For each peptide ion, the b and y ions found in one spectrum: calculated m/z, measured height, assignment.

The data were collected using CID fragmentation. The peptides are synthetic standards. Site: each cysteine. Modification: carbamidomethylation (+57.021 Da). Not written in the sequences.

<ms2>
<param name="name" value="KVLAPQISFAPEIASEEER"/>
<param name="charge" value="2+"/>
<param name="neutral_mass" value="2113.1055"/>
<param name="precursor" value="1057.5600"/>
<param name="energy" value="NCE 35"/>
<mz_array>304.162 341.255 412.292 433.204 509.345 528.316 530.251 562.247 637.403 639.304 641.364 649.279 720.316 733.424 739.362 750.487 803.391 833.400 837.519 841.462 851.918 887.436 943.978 962.443 970.504 984.588 993.513 1055.625 1059.495 1130.532 1152.678 1277.601 1281.720 1364.633 1394.804 1465.841 1477.717 1552.873 1605.776 1681.916 1702.828 1773.865 1810.958 1886.949 1940.001 1986.018</mz_array>
<intensity_array>17 12 145 28 11 5 11 15 34 3 4 63 114 20 9 125 7 148 62 4 235 68 18 25 13 152 49 1 128 445 6 275 45 649 61 40 173 13 38 17 1000 120 32 37 33 9</intensity_array>
<annotation>"y(2)+" "b(3)+" "b(4)+" "y(3)+" "b(5)+" "b(10)++" "y(9)++" "y(4)+" "b(6)+" "y(11)++" "b(12)++" "y(5)+" "y(6)+" "b(14)++" "y(13)++" "b(7)+" "y(14)++" "y(7)+" "b(8)+" "b(16)++" "y(15)++" "y(16)++" "y(17)++" "y(8)+" "b(18)++" "b(9)+" "y(18)++" "b(10)+" "y(9)+" "y(10)+" "b(11)+" "y(11)+" "b(12)+" "y(12)+" "b(13)+" "b(14)+" "y(13)+" "b(15)+" "y(14)+" "b(16)+" "y(15)+" "y(16)+" "b(17)+" "y(17)+" "b(18)+" "y(18)+"</annotation>
</ms2>

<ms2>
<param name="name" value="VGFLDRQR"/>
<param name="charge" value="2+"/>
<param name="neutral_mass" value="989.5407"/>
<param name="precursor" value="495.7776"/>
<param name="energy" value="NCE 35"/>
<mz_array>157.097 175.119 287.656 303.178 304.166 344.198 408.722 417.733 446.243 459.279 532.277 574.306 687.390 688.378 816.436 834.458 891.480</mz_array>
<intensity_array>33 159 41 257 214 64 18 192 206 1000 387 45 24 155 199 203 7</intensity_array>
<annotation>"b(2)+" "y(1)+" "y(4)++" "y(2)+" "b(3)+" "y(5)++" "b(7)++" "y(6)++" "y(7)++" "y(3)+" "b(5)+" "y(4)+" "y(5)+" "b(6)+" "b(7)+" "y(6)+" "y(7)+"</annotation>
</ms2>

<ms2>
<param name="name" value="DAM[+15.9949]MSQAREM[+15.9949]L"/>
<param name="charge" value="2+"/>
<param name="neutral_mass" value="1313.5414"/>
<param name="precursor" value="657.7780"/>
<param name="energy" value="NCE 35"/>
<mz_array>187.071 279.137 318.163 334.107 382.192 408.180 425.708 454.192 465.147 491.228 518.713 552.179 564.281 564.746 592.231 600.265 635.318 680.238 751.275 763.377 850.409 907.376 981.449 1036.419 1128.485 1183.454</mz_array>
<intensity_array>2 96 48 122 14 101 11 16 129 24 77 128 782 782 1000 79 510 126 269 203 424 368 134 224 10 10</intensity_array>
<annotation>"b(2)+" "y(2)+" "y(5)++" "b(3)+" "y(6)++" "y(3)+" "y(7)++" "b(8)++" "b(4)+" "y(8)++" "b(9)++" "b(5)+" "y(4)+" "y(9)++" "b(10)++" "y(10)++" "y(5)+" "b(6)+" "b(7)+" "y(6)+" "y(7)+" "b(8)+" "y(8)+" "b(9)+" "y(9)+" "b(10)+"</annotation>
</ms2>

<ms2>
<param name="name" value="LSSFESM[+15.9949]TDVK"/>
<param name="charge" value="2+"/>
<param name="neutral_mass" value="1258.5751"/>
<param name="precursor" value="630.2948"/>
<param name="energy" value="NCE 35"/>
<mz_array>201.123 246.181 288.155 305.149 361.208 413.187 435.224 462.256 486.721 530.237 564.266 573.753 609.291 651.298 696.323 798.334 825.366 899.382 972.434 1014.408 1059.466 1113.477 1146.498</mz_array>
<intensity_array>75 230 37 6 70 38 113 134 75 490 263 323 177 21 796 39 1000 32 357 443 626 211 95</intensity_array>
<annotation>"b(2)+" "y(2)+" "b(3)+" "y(5)++" "y(3)+" "y(7)++" "b(4)+" "y(4)+" "y(8)++" "y(9)++" "b(5)+" "y(10)++" "y(5)+" "b(6)+" "y(6)+" "b(7)+" "y(7)+" "b(8)+" "y(8)+" "b(9)+" "y(9)+" "b(10)+" "y(10)+"</annotation>
</ms2>

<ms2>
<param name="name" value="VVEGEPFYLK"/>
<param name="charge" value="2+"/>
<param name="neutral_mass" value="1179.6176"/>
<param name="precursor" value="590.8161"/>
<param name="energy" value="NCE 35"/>
<mz_array>199.144 260.197 328.187 334.194 385.208 423.260 427.226 491.748 514.251 541.282 570.329 611.304 667.381 758.372 796.424 853.445 921.435 982.488 1034.519 1081.556</mz_array>
<intensity_array>213 38 78 37 19 48 3 96 147 103 12 3 381 14 55 362 35 1000 47 22</intensity_array>
<annotation>"b(2)+" "y(2)+" "b(3)+" "y(5)++" "b(4)+" "y(3)+" "y(7)++" "y(8)++" "b(5)+" "y(9)++" "y(4)+" "b(6)+" "y(5)+" "b(7)+" "y(6)+" "y(7)+" "b(8)+" "y(8)+" "b(9)+" "y(9)+"</annotation>
</ms2>

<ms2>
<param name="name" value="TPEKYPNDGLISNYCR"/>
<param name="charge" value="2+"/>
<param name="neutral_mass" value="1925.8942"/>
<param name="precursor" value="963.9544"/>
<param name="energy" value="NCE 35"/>
<mz_array>328.150 335.150 456.245 473.219 491.742 498.213 549.256 558.272 606.277 612.256 619.309 654.804 658.330 699.288 715.352 716.361 736.335 796.883 800.383 812.372 830.404 864.904 876.898 913.431 925.456 945.431 982.477 1002.453 1097.504 1115.537 1211.547 1228.621 1308.600 1315.653 1429.696 1471.663 1592.759 1599.758 1728.801 1752.790 1825.854</mz_array>
<intensity_array>14 9 77 2 1 14 2 4 4 23 199 13 3 115 6 7 35 4 200 70 17 98 7 44 18 506 613 7 36 22 36 81 1000 12 9 290 6 32 11 13 1</intensity_array>
<annotation>"b(3)+" "y(2)+" "b(4)+" "b(8)++" "y(8)++" "y(3)+" "y(9)++" "b(10)++" "y(10)++" "y(4)+" "b(5)+" "y(11)++" "b(12)++" "y(5)+" "b(13)++" "b(6)+" "y(12)++" "b(14)++" "y(13)++" "y(6)+" "b(7)+" "y(14)++" "b(15)++" "y(15)++" "y(7)+" "b(8)+" "y(8)+" "b(9)+" "y(9)+" "b(10)+" "y(10)+" "b(11)+" "y(11)+" "b(12)+" "b(13)+" "y(12)+" "b(14)+" "y(13)+" "y(14)+" "b(15)+" "y(15)+"</annotation>
</ms2>

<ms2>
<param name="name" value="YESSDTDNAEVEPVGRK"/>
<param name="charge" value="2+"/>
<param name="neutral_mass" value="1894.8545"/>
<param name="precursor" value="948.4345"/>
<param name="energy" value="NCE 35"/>
<mz_array>293.113 303.214 360.235 380.145 457.259 459.304 467.177 492.777 549.799 556.357 582.204 607.312 657.836 683.252 685.399 715.350 784.468 798.279 802.382 866.903 875.382 912.322 913.510 983.359 984.547 1098.590 1112.401 1211.470 1213.617 1314.665 1340.512 1429.692 1516.724 1536.634 1593.655 1603.756 1732.798 1749.756</mz_array>
<intensity_array>45 6 72 28 3 14 7 6 59 885 103 12 234 31 433 51 399 245 1000 61 73 49 254 54 158 693 82 84 130 378 156 58 22 41 4 63 6 20</intensity_array>
<annotation>"b(2)+" "y(2)+" "y(3)+" "b(3)+" "y(8)++" "y(4)+" "b(4)+" "y(9)++" "y(10)++" "y(5)+" "b(5)+" "y(11)++" "y(12)++" "b(6)+" "y(6)+" "y(13)++" "y(7)+" "b(7)+" "y(15)++" "y(16)++" "b(16)++" "b(8)+" "y(8)+" "b(9)+" "y(9)+" "y(10)+" "b(10)+" "b(11)+" "y(11)+" "y(12)+" "b(12)+" "y(13)+" "y(14)+" "b(14)+" "b(15)+" "y(15)+" "y(16)+" "b(16)+"</annotation>
</ms2>

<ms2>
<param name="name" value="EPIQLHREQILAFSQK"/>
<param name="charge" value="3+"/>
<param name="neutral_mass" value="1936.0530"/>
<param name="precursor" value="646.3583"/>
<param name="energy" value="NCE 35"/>
<mz_array>227.103 255.140 275.171 340.187 347.200 362.203 437.748 468.245 502.270 509.272 532.293 566.299 580.309 581.329 610.343 622.841 678.873 679.383 693.393 714.902 718.388 735.415 788.436 799.444 806.477 831.952 855.986 874.489 895.981 934.536 1003.532 1063.578</mz_array>
<intensity_array>11 3 31 7 12 78 4 65 20 183 101 76 333 113 620 164 1000 1000 486 56 42 374 70 310 176 45 151 9 163 125 6 74</intensity_array>
<annotation>"b(2)+" "y(4)++" "y(2)+" "b(3)+" "y(6)++" "y(3)+" "b(7)++" "b(4)+" "b(8)++" "y(4)+" "y(9)++" "b(9)++" "y(5)+" "b(5)+" "y(10)++" "b(10)++" "y(11)++" "b(11)++" "y(6)+" "b(12)++" "b(6)+" "y(12)++" "b(13)++" "y(13)++" "y(7)+" "b(14)++" "y(14)++" "b(7)+" "b(15)++" "y(8)+" "b(8)+" "y(9)+"</annotation>
</ms2>

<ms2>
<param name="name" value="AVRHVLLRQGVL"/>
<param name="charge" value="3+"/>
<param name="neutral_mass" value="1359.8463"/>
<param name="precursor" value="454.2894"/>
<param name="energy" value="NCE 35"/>
<mz_array>132.102 164.111 171.113 231.170 232.640 282.174 288.192 327.214 338.716 343.221 395.258 399.763 416.250 449.298 464.273 473.309 517.827 537.338 563.341 565.849 572.352 595.878 615.383 645.412 676.425 685.436 789.509 798.520 897.588 945.610</mz_array>
<intensity_array>15 1 1 4 14 60 1 8 95 2 33 18 13 1 74 27 2 18 48 159 35 29 1000 3 8 112 1 48 3 1</intensity_array>
<annotation>"y(1)+" "b(3)++" "b(2)+" "y(2)+" "b(4)++" "b(5)++" "y(3)+" "b(3)+" "b(6)++" "y(6)++" "b(7)++" "y(7)++" "y(4)+" "y(8)++" "b(4)+" "b(8)++" "y(9)++" "b(9)++" "b(5)+" "b(10)++" "y(5)+" "y(10)++" "b(11)++" "y(11)++" "b(6)+" "y(6)+" "b(7)+" "y(7)+" "y(8)+" "b(8)+"</annotation>
</ms2>

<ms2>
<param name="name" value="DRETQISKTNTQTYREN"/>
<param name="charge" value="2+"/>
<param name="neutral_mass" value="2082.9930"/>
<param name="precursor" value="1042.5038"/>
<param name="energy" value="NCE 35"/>
<mz_array>581.268 627.807 682.315 743.368 791.895 810.374 830.400 842.418 906.940 911.422 911.956 958.495 976.477 984.990 1025.465 1126.512 1341.639 1402.692 1454.723 1683.830 1812.872</mz_array>
<intensity_array>8 5 10 15 29 12 17 5 7 20 52 34 952 1000 760 17 36 15 11 15 13</intensity_array>
<annotation>"y(4)+" "y(10)++" "y(5)+" "b(6)+" "y(13)++" "y(6)+" "b(7)+" "y(14)++" "y(15)++" "y(7)+" "b(15)++" "b(8)+" "b(16)++" "y(16)++" "y(8)+" "y(9)+" "y(11)+" "b(12)+" "y(12)+" "y(14)+" "y(15)+"</annotation>
</ms2>

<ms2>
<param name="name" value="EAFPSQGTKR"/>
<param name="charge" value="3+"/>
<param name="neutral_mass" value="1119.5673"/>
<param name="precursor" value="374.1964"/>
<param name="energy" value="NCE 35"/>
<mz_array>152.111 175.119 201.087 231.145 295.174 303.214 338.690 348.155 387.217 460.751 461.283 496.270 589.342 676.374 773.426</mz_array>
<intensity_array>1 2 3 6 6 12 149 2 1000 55 24 2 1 1 1</intensity_array>
<annotation>"y(2)++" "y(1)+" "b(2)+" "y(4)++" "y(5)++" "y(2)+" "y(6)++" "b(3)+" "y(7)++" "y(8)++" "y(4)+" "y(9)++" "y(5)+" "y(6)+" "y(7)+"</annotation>
</ms2>